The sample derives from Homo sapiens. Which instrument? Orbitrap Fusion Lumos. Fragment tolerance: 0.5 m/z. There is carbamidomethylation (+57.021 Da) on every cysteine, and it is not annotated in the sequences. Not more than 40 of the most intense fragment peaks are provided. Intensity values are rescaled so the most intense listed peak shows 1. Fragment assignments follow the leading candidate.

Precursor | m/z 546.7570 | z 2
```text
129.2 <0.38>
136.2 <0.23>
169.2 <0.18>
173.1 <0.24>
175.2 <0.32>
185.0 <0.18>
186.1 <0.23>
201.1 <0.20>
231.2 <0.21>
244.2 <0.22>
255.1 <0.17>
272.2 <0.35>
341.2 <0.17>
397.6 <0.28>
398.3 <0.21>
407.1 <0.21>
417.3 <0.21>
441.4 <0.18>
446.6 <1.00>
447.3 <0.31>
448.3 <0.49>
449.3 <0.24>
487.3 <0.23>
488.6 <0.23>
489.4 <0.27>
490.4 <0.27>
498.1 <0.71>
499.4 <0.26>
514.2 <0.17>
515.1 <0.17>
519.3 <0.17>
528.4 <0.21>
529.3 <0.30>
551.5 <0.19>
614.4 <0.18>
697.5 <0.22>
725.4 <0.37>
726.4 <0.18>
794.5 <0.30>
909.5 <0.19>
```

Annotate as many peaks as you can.
175.2 (y1+ +R) | 272.2 (y2+ +P) | 499.4 (y4+ +NL) | 614.4 (y5+ +D) | 446.6 (y7++ +PT(+79.97)) | 490.4 (y8++ +S) | 201.1 (b2+ +LS) | 255.1 (y2-NH3+) | 697.5 (y6-H3PO4+) | 794.5 (y7-H3PO4+) | 441.4 (y8-H3PO4++) | 173.1 (a2+) | 498.1 (p-H3PO4++)

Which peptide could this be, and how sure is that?
LSPT(+79.97)DNLPR
Estimated confidence: 0.98

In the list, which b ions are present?
b2.

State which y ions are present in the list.
y1, y2, y4, y5, y7 and y8.

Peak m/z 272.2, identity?
The annotation at m/z 272.2 is y2+, which stands for the last 2 residues (PR), charge 1+.